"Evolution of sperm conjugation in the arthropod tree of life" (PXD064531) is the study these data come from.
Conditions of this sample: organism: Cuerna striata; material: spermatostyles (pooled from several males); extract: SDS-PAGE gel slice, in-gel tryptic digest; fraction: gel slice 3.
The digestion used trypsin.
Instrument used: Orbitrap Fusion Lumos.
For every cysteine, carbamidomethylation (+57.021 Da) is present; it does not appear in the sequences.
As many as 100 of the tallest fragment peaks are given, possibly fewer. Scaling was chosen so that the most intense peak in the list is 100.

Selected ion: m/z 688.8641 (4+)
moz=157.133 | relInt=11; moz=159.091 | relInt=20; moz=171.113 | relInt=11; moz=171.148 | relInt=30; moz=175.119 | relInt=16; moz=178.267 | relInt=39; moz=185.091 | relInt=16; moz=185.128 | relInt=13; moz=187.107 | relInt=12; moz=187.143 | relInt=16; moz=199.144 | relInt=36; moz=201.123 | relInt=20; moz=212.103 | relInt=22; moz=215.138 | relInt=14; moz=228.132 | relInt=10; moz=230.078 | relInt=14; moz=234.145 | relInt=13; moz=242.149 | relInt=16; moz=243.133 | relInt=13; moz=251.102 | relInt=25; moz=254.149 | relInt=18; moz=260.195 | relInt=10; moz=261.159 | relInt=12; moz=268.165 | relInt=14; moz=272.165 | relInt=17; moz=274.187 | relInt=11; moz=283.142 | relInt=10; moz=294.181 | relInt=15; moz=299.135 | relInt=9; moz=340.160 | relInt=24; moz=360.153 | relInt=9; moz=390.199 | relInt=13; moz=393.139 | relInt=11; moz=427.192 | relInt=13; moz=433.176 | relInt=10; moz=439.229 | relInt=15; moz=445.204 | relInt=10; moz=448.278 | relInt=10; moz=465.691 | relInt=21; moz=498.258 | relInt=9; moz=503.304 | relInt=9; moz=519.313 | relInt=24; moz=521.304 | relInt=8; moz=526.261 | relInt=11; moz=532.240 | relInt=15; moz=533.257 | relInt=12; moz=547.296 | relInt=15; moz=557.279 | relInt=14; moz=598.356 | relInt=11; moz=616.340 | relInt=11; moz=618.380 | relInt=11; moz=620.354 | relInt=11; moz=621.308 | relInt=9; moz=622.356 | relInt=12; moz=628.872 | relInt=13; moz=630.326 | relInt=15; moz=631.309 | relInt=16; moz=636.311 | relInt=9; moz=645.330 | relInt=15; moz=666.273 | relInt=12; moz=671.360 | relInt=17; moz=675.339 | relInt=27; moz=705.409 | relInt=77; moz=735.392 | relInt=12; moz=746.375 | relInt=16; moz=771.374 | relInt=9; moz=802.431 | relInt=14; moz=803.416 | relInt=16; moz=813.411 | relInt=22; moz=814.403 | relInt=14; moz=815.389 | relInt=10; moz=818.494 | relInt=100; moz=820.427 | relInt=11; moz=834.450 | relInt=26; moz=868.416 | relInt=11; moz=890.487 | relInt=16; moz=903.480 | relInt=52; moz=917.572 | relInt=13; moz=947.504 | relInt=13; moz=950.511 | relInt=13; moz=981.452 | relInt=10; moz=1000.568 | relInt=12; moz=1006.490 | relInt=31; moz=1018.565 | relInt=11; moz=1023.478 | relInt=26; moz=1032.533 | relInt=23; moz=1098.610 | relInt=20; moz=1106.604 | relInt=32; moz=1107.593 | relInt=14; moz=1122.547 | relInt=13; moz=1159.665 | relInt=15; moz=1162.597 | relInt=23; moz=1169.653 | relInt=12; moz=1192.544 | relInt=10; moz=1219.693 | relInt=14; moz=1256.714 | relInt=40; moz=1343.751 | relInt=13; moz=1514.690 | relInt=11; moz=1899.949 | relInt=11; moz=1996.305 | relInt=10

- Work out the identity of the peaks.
  234.145 y2 +SK, 448.278 y4 +TL, 519.313 y5 +A, 618.380 y6 +V, 705.409 y7 +S, 818.494 y8 +I, 917.572 y9 +V, 1159.665 y11 +NQ, 1256.714 y12 +P, 628.872 y12++, 1343.751 y13 +S, 199.144 b2 +VV, 532.240 b5 +MSD, 631.309 b6 +V, 620.354 y12-NH3++, 813.411 b8-H2O, 171.148 a2, 299.135 int SPN, 340.160 int PNQ, 427.192 int SPNQ, 433.176 int VMSD, 439.229 int PNQV

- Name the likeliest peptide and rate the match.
  1. VVMSDVLSYAACLSPNQVISVATLSK | 0.99
Likely co-fragmented peptide: NDYIWDHVNYAGAVTGDR, charge 3, m/z 689.32; its peaks: 175.119 y1, 230.078 b2, 393.139 b3, 675.339 y7, 746.375 y8, 1023.478 y10, 1122.547 y11